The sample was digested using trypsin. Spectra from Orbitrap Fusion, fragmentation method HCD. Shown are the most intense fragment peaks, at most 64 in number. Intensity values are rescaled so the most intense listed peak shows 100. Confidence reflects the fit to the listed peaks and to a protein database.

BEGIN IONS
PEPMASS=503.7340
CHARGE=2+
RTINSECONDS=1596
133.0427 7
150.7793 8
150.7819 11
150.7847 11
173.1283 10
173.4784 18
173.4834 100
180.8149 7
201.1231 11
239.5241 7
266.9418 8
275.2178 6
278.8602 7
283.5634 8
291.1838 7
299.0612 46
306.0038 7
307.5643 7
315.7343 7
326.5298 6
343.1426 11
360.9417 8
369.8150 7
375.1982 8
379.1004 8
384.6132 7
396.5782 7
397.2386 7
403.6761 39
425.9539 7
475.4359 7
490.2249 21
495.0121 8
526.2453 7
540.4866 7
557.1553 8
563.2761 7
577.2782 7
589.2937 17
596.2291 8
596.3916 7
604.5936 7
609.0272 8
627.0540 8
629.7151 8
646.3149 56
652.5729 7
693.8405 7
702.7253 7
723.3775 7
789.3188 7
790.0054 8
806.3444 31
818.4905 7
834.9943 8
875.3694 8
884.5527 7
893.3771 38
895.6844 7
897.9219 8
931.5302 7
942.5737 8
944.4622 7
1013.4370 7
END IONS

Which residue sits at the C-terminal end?
R (arginine).

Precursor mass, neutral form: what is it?
Multiplying (m/z − 1.00728) by 2 gives a neutral mass of 1005.453 Da.

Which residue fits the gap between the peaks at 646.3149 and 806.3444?
Gap of 160.0295 observed, consistent with residue mass 160.0306 for cysteine (C) with carbamidomethylation.

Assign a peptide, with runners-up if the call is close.
LSC[Carbamidomethyl]GVDEAR
Certainty: 99%

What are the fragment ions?
133.0427 is C(cam) immonium | 173.1283 is a2 | 201.1231 is b2 | 343.1426 is b3-H2O | 375.1982 is y3 | 403.6761 is y7++ | 490.2249 is y4 | 589.2937 is y5 | 646.3149 is y6 | 789.3188 is y7-NH3 | 806.3444 is y7 | 875.3694 is y8-H2O | 893.3771 is y8

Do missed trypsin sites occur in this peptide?
There are none.

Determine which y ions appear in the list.
y3, y4, y5, y6, y7 and y8.